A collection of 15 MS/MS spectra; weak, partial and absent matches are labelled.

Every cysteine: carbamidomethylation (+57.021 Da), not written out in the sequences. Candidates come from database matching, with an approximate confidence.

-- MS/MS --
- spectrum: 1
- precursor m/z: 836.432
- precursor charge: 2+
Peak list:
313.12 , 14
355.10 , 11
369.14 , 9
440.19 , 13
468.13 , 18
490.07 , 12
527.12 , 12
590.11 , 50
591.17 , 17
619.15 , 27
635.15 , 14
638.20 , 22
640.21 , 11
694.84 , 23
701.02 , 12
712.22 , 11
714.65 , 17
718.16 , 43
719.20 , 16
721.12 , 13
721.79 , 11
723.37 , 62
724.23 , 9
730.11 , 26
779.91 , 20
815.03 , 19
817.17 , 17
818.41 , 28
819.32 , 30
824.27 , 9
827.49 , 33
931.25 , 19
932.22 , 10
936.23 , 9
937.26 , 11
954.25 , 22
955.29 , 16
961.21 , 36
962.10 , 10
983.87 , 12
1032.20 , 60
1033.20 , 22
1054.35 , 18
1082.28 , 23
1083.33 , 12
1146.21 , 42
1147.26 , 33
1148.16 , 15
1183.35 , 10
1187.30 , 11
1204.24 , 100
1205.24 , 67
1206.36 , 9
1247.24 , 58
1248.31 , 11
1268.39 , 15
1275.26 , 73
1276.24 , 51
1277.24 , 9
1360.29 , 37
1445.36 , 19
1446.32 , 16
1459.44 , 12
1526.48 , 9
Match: LIGLAGDTNVQGEEQK (confidence 0.99)
Mods: none
Elemental formula: C70H118N20O27
Bond coverage: 12 of 15
Protein: Fructose-1,6-bisphosphatase, cytosolic (KP509_30G031700, A0A8T2R3A9)
Measured neutral mass: 1670.849 Da
Interpreted peaks:
590.11 y5+
718.16 y6+
817.17 y7+
931.25 y8+
1032.20 y9+
1147.26 y10+
1204.24 y11+
1275.26 y12+
638.20 y12++
694.84 y13++
1445.36 y14+
723.37 y14++
779.91 y15++
468.13 b5+
640.21 b7+
954.25 b10+
1082.28 b11+
1268.39 b13+
701.02 y6-NH3+
1187.30 y11-NH3+
936.23 b10-H2O+
937.26 b10-NH3+
369.14 a4+
440.19 a5+
827.49 precursor-H2O++
591.17 y5+ isotope
719.20 y6+ isotope
932.22 y8+ isotope
955.29 b10+ isotope
1033.20 y9+ isotope
1083.33 b11+ isotope
1148.16 y10+ isotope
1205.24 y11+ isotope
1276.24 y12+ isotope
1446.32 y14+ isotope

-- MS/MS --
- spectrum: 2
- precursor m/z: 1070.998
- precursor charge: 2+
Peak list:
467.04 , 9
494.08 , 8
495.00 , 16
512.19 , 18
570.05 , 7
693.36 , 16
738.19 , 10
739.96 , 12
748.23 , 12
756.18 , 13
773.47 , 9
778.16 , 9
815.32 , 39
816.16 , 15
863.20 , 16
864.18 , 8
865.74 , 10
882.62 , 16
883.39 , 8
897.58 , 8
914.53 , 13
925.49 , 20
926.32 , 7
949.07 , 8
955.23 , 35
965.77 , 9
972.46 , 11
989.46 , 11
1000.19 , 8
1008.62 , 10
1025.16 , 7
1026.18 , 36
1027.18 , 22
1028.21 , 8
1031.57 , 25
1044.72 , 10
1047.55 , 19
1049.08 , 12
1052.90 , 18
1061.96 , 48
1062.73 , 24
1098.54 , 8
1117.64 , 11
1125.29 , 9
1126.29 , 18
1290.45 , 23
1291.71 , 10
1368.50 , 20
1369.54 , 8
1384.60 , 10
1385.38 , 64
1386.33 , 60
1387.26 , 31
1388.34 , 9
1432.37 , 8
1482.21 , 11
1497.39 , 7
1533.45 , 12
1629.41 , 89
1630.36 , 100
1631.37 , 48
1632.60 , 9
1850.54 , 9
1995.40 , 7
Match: QYGYPFPYVYDESQSVAK (confidence 0.90)
Mods: none
Elemental formula: C101H137N21O31
Bond coverage: 7 of 17
Protein: Thioredoxin domain-containing protein (KP509_36G009200, A0A8T2QAN1)
Measured neutral mass: 2139.981 Da
Interpreted peaks:
748.23 y7+
863.20 y8+
1026.18 y9+
1125.29 y10+
1385.38 y12+
693.36 y12++
1629.41 y14+
815.32 y14++
925.49 y16++
512.19 b4+
756.18 b6+
494.08 b4-H2O+
495.00 b4-NH3+
738.19 b6-H2O+
1061.96 precursor-H2O++
864.18 y8+ isotope
1027.18 y9+ isotope
1386.33 y12+ isotope
1630.36 y14+ isotope

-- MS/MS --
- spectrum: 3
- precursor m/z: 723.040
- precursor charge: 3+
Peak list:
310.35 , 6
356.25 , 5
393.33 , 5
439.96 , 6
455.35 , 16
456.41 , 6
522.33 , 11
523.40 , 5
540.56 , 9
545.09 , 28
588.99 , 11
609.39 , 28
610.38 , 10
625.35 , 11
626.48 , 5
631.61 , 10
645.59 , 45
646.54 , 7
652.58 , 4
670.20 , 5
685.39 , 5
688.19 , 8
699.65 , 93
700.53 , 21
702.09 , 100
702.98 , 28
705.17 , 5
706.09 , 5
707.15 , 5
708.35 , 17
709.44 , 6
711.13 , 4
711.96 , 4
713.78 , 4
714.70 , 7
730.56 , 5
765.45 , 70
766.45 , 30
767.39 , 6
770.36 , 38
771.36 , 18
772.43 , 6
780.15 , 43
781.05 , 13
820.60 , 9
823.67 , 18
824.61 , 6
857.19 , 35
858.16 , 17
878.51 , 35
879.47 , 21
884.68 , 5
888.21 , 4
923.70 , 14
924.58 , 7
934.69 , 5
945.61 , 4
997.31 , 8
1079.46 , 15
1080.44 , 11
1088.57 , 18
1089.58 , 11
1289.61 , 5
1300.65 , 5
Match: FHAVPM[Oxidation]APPDPILGVSEAFR (confidence 0.99)
Mods: oxidation on M6
Elemental formula: C100H151N25O27S
Bond coverage: 14 of 19
Protein: Aspartate aminotransferase (KP509_20G012700, A0A8T2SEZ2)
Measured neutral mass: 2166.098 Da
Interpreted peaks:
393.33 y3+
522.33 y4+
609.39 y5+
708.35 y6+
765.45 y7+
878.51 y8+
439.96 y8++
1088.57 y10+
545.09 y10++
1300.65 y12+
699.65 y13++
857.19 y16++
356.25 b3+
455.35 b4+
770.36 b7+
1079.46 b10+
540.56 b10++
588.99 b11++
1289.61 b12+
645.59 b12++
702.09 b13++
730.56 b14++
780.15 b15++
823.67 b16++
888.21 b17++
923.70 b18++
997.31 b19++
456.41 b4+ isotope
610.38 y5+ isotope
709.44 y6+ isotope
766.45 y7+ isotope
771.36 b7+ isotope
879.47 y8+ isotope
1080.44 b10+ isotope
1089.58 y10+ isotope

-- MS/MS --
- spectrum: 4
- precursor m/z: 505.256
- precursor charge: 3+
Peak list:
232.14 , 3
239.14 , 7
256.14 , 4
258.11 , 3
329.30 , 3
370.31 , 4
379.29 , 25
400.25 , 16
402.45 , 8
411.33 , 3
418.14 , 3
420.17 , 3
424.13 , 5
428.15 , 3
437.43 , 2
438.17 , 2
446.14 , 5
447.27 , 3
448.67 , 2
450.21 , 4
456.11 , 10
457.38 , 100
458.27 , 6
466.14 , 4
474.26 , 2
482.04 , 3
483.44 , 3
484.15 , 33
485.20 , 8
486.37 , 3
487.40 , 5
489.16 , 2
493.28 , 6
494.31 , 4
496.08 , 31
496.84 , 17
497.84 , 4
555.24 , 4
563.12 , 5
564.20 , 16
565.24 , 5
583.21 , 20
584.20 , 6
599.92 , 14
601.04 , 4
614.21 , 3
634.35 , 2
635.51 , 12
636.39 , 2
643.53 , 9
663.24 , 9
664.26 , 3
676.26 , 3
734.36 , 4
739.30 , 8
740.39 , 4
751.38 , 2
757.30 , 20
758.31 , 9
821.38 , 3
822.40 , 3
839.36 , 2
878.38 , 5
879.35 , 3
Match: EDAWVRPGGGGGISR (confidence 0.99)
Mods: none
Elemental formula: C64H100N22O21
Bond coverage: 5 of 14
Protein: coproporphyrinogen oxidase (KP509_38G006300, A0A8T2Q2A6)
Measured neutral mass: 1512.746 Da
Interpreted peaks:
489.16 y5+
457.38 y10++
599.92 y12++
400.25 y12+++
635.51 y13++
456.11 b8++
484.15 b4-H2O+
583.21 b5-H2O+
379.29 y9++ or b6++
739.30 b6-H2O+ or y9-H2O+
757.30 y9+ or b6+
485.20 b4-H2O+ isotope
584.20 b5-H2O+ isotope

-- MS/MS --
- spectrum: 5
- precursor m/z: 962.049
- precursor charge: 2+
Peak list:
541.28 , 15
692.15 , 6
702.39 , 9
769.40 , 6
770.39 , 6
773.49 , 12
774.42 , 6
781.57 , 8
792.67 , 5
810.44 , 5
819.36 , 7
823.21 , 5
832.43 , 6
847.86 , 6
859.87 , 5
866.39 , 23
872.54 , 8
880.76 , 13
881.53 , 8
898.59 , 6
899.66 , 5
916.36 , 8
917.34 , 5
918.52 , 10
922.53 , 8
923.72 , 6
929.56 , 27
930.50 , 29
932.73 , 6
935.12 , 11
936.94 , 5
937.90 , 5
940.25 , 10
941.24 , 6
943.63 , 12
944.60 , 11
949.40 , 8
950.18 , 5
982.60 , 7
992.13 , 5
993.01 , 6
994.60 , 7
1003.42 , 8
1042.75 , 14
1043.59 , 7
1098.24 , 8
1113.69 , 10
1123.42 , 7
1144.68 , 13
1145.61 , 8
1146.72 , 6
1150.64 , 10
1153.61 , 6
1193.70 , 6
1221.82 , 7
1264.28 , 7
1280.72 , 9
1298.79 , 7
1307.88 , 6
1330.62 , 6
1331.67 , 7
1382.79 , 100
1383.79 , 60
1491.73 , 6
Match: ADIAGLPATALGVAAQAALTK (confidence 0.90)
Mods: none
Elemental formula: C85H147N23O27
Bond coverage: 8 of 20
Measured neutral mass: 1922.083 Da
Interpreted peaks:
702.39 y7+
773.49 y8+
872.54 y9+
929.56 y10+
1042.75 y11+
1113.69 y12+
1382.79 y15+
541.28 b6+
810.44 b9+
881.53 b10+
994.60 b11+
1150.64 b13+
1221.82 b14+
1491.73 b17+
1193.70 a14+
774.42 y8+ isotope
1043.59 y11+ isotope
1383.79 y15+ isotope

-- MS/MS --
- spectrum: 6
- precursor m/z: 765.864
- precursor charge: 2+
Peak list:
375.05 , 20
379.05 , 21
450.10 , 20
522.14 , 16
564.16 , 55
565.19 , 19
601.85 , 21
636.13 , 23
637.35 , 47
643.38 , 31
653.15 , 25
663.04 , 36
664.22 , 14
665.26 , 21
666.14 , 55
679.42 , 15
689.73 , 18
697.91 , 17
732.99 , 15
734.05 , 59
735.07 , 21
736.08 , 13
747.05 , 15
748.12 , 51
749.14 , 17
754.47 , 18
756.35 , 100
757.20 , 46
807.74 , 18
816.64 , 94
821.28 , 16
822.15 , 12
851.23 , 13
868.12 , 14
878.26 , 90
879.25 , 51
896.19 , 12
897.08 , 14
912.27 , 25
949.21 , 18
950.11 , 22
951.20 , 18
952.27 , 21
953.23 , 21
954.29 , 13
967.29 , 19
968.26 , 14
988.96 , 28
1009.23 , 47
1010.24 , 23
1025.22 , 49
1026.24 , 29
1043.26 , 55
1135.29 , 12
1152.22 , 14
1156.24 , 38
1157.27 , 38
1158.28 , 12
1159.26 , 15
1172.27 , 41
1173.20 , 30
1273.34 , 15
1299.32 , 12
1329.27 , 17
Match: M[Oxidation]NLFMGSAVNAFGR (confidence 0.80); alternatively MNLFM[Oxidation]GSAVNAFGR (confidence 0.20)
Protein: Lipoxygenase (KP509_38G012900, A0A8T2Q1X5)
Measured neutral mass: 1529.713 Da
Interpreted peaks for the leading candidate:
379.05 y3+
450.10 y4+
564.16 y5+
663.04 y6+
734.05 y7+
821.28 y8+
878.26 y9+
1009.23 y10+
1156.24 y11+
375.05 b3+
522.14 b4+
653.15 b5+
868.12 b8+
967.29 b9+
1152.22 b11+
1299.32 b12+
636.13 b5-NH3+
949.21 b9-H2O+
950.11 b9-NH3+
1135.29 b11-NH3+
565.19 y5+ isotope
664.22 y6+ isotope
735.07 y7+ isotope
879.25 y9+ isotope
968.26 b9+ isotope
1010.24 y10+ isotope

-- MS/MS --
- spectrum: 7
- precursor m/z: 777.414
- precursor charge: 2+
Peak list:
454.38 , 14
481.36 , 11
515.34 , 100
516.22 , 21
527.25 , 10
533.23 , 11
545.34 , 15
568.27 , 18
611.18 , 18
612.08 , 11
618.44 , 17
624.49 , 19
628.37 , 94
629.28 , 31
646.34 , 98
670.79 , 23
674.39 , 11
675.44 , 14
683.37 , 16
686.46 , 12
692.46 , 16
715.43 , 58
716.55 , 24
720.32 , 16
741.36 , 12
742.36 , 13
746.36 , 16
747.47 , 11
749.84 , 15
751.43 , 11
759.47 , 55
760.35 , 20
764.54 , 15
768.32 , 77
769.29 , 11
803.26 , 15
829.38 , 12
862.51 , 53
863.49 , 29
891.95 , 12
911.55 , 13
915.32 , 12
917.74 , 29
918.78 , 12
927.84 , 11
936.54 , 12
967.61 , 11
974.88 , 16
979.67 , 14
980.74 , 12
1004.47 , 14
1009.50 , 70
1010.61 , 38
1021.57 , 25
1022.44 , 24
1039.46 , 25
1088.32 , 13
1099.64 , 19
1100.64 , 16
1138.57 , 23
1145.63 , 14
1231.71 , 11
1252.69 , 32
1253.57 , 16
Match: TSLNEFFSLPLSAK (confidence 0.99)
Mods: none
Elemental formula: C72H112N16O22
Bond coverage: 8 of 13
Protein: Fe2OG dioxygenase domain-containing protein (KP509_25G009600, A0A8T2RQ87)
Measured neutral mass: 1552.813 Da
Interpreted peaks:
515.34 y5+
628.37 y6+
715.43 y7+
862.51 y8+
1009.50 y9+
1138.57 y10+
1252.69 y11+
683.37 y12++
545.34 b5+
692.46 b6+
1039.46 b9+
527.25 b5-H2O+
1021.57 b9-H2O+
1231.71 b11-H2O+
674.39 b6-H2O+ or y12-H2O++
768.32 precursor-H2O++
516.22 y5+ isotope
629.28 y6+ isotope
716.55 y7+ isotope
863.49 y8+ isotope
1010.61 y9+ isotope
1253.57 y11+ isotope

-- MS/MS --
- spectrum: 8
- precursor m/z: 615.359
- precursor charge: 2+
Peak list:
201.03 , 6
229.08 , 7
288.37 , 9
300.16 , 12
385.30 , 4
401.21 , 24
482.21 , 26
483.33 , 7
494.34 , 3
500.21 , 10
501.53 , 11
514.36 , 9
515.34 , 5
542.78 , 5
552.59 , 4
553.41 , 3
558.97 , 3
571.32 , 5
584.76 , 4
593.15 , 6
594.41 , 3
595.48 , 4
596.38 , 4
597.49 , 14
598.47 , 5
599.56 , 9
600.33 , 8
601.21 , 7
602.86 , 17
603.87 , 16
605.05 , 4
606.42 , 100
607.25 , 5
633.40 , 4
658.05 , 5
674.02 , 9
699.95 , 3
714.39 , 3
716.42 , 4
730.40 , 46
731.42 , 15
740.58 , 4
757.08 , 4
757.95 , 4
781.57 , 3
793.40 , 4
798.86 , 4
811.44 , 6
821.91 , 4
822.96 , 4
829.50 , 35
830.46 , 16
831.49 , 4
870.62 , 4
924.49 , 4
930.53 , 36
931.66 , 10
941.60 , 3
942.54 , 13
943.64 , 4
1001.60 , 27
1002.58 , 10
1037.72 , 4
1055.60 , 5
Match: DLATVDTILLR (confidence 0.99)
Mods: none
Elemental formula: C54H96N14O18
Bond coverage: 7 of 10
Protein: 4-hydroxy-3-methylbut-2-en-1-yl diphosphate synthase (ferredoxin), chloroplastic (KP509_17G077300, A0A8T2SWD7)
Measured neutral mass: 1228.703 Da
Interpreted peaks:
288.37 y2+
514.36 y4+
730.40 y6+
829.50 y7+
930.53 y8+
1001.60 y9+
501.53 y9++
229.08 b2+
300.16 b3+
500.21 b5+
716.42 b7+
942.54 b9+
1055.60 b10+
597.49 y5-H2O+
482.21 b5-H2O+
924.49 b9-H2O+
201.03 a2+
401.21 b4+ or y3+
606.42 precursor-H2O++
483.33 b5-H2O+ isotope
731.42 y6+ isotope
830.46 y7+ isotope
931.66 y8+ isotope
943.64 b9+ isotope
1002.58 y9+ isotope

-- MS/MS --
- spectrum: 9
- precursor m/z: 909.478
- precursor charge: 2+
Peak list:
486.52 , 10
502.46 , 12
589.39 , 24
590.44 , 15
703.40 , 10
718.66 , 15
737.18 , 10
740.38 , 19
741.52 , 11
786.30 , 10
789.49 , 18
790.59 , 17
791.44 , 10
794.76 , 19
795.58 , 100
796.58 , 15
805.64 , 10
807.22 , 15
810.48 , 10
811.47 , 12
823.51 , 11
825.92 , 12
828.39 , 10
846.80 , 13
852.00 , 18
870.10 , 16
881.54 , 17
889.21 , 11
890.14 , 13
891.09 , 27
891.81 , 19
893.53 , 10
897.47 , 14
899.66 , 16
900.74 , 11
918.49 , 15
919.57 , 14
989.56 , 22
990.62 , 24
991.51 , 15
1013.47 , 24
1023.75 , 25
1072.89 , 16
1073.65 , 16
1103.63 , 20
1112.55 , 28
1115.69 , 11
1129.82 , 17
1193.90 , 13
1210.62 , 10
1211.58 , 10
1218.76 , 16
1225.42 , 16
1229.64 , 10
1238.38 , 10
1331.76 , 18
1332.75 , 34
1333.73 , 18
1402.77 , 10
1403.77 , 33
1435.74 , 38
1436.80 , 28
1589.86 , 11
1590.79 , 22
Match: DGPLPLIVWSYPGEFK (confidence 0.90)
Mods: none
Elemental formula: C89H128N18O23
Bond coverage: 6 of 15
Protein: Probable glutamyl endopeptidase, chloroplastic (KP509_01G107700, A0A8T2VP26)
Measured neutral mass: 1816.941 Da
Interpreted peaks:
740.38 y6+
1013.47 y8+
1112.55 y9+
1435.74 y12+
718.66 y12++
823.51 y14++
852.00 y15++
805.64 b8+
741.52 y6+ isotope
1436.80 y12+ isotope

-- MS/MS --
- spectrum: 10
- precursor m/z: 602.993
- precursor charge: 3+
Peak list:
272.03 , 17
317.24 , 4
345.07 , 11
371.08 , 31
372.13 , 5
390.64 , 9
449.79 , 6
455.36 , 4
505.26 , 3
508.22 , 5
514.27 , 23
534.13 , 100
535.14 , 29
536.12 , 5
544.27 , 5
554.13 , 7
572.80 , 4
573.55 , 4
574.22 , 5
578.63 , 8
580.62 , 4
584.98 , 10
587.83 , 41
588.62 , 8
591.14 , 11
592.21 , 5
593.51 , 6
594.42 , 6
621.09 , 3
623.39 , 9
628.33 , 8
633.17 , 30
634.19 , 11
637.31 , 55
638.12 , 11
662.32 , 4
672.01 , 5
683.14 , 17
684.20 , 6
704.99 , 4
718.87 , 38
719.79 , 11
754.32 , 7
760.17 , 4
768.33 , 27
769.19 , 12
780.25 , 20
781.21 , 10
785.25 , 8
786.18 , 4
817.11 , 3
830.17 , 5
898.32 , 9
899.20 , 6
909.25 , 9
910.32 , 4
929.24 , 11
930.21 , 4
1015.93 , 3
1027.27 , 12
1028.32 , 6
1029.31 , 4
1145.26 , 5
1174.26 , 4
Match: SEKPTELLEFVYVPR (confidence 0.99)
Mods: none
Elemental formula: C84H131N19O25
Bond coverage: 9 of 14
Protein: Lipoxygenase (KP509_04G085100, A0A8T2UYV8)
Measured neutral mass: 1805.957 Da
Interpreted peaks:
272.03 y2+
371.08 y3+
534.13 y4+
633.17 y5+
780.25 y6+
390.64 y6++
909.25 y7+
683.14 y11++
345.07 b3+
785.25 b7+
898.32 b8+
449.79 b8++
1027.27 b9+
514.27 b9++
587.83 b10++
637.31 b11++
718.87 b12++
768.33 b13++
578.63 b10-H2O++
372.13 y3+ isotope
535.14 y4+ isotope
634.19 y5+ isotope
781.21 y6+ isotope
786.18 b7+ isotope
899.20 b8+ isotope
910.32 y7+ isotope
1028.32 b9+ isotope

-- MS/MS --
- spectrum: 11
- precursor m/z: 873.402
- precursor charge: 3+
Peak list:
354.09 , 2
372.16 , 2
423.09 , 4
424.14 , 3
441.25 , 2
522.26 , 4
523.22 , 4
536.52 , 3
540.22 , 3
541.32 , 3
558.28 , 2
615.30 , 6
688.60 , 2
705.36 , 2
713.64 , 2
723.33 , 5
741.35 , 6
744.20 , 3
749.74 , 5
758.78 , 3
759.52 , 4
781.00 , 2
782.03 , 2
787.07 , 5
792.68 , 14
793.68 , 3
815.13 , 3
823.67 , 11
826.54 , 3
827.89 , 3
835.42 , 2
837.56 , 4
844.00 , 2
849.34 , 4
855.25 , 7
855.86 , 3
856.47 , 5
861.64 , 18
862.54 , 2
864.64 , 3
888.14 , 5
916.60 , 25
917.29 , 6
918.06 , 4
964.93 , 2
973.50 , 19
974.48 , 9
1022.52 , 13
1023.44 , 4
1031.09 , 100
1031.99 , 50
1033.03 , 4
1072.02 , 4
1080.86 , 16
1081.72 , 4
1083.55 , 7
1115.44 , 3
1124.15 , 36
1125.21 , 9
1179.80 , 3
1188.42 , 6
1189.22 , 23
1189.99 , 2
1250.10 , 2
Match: EIESVDNGEESSISAGNASADRPQR (confidence 0.90)
Mods: none
Elemental formula: C103H168N34O46
Bond coverage: 10 of 24
Protein: Uncharacterized protein (KP509_34G001900, A0A8T2QI90)
Measured neutral mass: 2617.184 Da
Interpreted peaks:
615.30 y12++
758.78 y15++
823.67 y16++
916.60 y18++
973.50 y19++
1031.09 y20++
1080.86 y21++
1124.15 y22++
1188.42 y23++
792.68 y23+++
787.07 b7+
1189.22 b11+

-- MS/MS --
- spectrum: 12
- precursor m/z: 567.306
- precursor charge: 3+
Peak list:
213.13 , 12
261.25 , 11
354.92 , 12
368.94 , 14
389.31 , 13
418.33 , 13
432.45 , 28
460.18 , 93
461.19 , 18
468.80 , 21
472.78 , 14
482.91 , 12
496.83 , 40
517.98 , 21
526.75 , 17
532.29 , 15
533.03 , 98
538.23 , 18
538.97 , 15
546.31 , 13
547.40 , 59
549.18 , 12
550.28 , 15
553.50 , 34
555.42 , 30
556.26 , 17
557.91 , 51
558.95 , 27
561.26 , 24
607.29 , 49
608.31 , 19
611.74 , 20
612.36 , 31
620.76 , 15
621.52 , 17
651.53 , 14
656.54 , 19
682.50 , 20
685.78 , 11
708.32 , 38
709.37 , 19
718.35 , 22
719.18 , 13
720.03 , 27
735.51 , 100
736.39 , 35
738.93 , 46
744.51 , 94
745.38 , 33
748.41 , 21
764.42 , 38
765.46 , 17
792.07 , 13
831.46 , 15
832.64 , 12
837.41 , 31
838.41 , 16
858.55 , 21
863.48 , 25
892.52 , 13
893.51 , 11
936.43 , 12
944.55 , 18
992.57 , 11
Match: VLVDHSIVETFAQGGK (confidence 0.99)
Mods: none
Elemental formula: C76H122N20O24
Bond coverage: 8 of 15
Protein: Beta-fructofuranosidase (KP509_02G019500, A0A8T2VF53)
Measured neutral mass: 1698.896 Da
Interpreted peaks:
261.25 y3+
389.31 y4+
460.18 y5+
607.29 y6+
708.32 y7+
837.41 y8+
936.43 y9+
468.80 y9++
744.51 y14++
213.13 b2+
764.42 b7+
863.48 b8+
432.45 b8++
992.57 b9+
547.40 b10++
620.76 b11++
656.54 b12++
546.31 b5-H2O+
538.23 b10-H2O++
496.83 b9++ or y14+++
461.19 y5+ isotope
608.31 y6+ isotope
709.37 y7+ isotope
765.46 b7+ isotope
838.41 y8+ isotope

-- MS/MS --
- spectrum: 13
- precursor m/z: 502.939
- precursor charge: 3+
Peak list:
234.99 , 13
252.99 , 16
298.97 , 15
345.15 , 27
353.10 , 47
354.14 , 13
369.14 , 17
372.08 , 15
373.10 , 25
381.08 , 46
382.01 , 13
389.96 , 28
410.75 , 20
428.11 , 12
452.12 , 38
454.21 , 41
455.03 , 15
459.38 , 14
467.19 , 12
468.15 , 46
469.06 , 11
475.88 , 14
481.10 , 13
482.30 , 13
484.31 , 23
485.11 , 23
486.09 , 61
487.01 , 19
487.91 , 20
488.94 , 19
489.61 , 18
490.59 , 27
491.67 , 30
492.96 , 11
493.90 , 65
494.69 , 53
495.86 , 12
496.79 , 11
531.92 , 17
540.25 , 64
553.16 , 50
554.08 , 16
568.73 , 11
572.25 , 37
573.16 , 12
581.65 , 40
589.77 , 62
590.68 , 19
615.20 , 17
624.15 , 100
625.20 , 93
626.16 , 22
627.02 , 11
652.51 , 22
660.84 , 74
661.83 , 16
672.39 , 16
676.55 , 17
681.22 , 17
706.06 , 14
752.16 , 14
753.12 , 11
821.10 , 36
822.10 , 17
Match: ADAAVEHQLAGVGLR (confidence 0.99)
Mods: none
Elemental formula: C64H107N21O21
Bond coverage: 6 of 14
Protein: Chalcone isomerase domain-containing protein (KP509_20G092200, A0A8T2SLA4)
Measured neutral mass: 1505.795 Da
Interpreted peaks:
345.15 y3+
572.25 y6+
475.88 y9++
540.25 y10++
589.77 y11++
660.84 y13++
428.11 b5+
468.15 b9++
581.65 b12++
484.31 y5-NH3+
573.16 y6+ isotope

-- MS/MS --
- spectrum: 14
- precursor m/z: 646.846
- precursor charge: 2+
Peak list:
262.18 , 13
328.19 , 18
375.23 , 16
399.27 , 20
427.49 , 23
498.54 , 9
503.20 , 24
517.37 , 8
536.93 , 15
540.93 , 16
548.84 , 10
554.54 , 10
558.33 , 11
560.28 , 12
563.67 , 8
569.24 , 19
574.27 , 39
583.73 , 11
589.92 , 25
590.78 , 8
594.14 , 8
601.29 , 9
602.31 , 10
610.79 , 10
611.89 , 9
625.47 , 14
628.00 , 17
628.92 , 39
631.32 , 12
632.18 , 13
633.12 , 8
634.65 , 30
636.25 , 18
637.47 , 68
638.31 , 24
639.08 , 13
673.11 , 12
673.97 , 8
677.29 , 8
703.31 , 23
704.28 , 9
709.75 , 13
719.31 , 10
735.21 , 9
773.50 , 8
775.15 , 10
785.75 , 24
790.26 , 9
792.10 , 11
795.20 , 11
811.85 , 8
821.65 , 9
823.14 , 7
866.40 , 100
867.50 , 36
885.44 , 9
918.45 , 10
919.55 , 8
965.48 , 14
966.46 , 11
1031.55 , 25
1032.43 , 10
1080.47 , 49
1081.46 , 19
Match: VLDVYEAQLSR (confidence 0.99)
Mods: none
Elemental formula: C57H93N15O19
Bond coverage: 8 of 10
Protein: glutathione transferase (KP509_15G066900, A0A8T2T988)
Measured neutral mass: 1291.677 Da
Interpreted peaks:
262.18 y2+
375.23 y3+
503.20 y4+
574.27 y5+
703.31 y6+
866.40 y7+
965.48 y8+
1080.47 y9+
540.93 y9++
328.19 b3+
719.31 b6+
790.26 b7+
918.45 b8+
1031.55 b9+
399.27 a4+
637.47 precursor-H2O++
704.28 y6+ isotope
867.50 y7+ isotope
1032.43 b9+ isotope
1081.46 y9+ isotope

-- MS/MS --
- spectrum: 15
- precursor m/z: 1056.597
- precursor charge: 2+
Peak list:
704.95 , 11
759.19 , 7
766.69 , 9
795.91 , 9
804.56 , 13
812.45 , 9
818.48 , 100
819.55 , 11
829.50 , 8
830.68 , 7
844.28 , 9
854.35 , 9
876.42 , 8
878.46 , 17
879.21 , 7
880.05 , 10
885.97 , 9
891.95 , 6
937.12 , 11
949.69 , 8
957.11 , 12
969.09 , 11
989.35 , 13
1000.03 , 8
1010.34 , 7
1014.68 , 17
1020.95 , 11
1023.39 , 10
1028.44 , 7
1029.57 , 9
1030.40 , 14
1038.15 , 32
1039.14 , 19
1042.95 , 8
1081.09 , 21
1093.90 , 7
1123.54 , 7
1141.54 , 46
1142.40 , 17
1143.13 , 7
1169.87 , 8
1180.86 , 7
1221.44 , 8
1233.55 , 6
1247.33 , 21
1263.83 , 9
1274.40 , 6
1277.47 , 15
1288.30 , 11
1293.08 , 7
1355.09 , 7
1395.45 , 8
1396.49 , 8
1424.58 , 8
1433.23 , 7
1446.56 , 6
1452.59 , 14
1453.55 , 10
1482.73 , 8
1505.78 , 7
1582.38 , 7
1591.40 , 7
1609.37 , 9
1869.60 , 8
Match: SFAVVGVGPAVNGIGPVYAIPK (confidence 0.90)
Mods: none
Elemental formula: C100H158N24O26
Bond coverage: 4 of 21
Protein: acetyl-CoA C-acyltransferase (KP509_28G031000, A0A8T2RCJ5)
Measured neutral mass: 2111.179 Da
Interpreted peaks:
844.28 y8+
1395.45 y14+
1452.59 y15+
854.35 y18++
1396.49 y14+ isotope
1453.55 y15+ isotope

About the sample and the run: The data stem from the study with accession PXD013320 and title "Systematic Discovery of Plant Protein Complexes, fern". The sample was sourced from Ceratopteris richardii. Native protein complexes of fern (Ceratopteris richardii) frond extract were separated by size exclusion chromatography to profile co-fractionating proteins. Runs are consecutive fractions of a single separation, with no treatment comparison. Protease used: trypsin. Instrument | Orbitrap Fusion. Low-resolution MS/MS; allow 0.5 m/z on fragment masses.